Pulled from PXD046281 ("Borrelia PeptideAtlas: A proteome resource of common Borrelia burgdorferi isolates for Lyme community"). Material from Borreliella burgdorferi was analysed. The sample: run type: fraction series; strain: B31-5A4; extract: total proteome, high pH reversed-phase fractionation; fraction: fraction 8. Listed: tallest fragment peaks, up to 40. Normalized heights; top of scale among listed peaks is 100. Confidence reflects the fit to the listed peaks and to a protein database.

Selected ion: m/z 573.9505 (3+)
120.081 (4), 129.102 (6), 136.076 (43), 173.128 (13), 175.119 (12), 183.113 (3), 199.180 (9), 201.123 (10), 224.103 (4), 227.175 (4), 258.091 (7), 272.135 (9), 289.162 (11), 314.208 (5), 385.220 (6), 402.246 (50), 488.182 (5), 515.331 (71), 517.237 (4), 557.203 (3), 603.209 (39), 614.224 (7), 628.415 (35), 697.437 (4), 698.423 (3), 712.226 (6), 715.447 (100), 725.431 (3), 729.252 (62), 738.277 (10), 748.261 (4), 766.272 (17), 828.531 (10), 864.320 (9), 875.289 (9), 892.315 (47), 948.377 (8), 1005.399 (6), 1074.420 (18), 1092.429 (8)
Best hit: unidentified
Observed mass: 1718.830 Da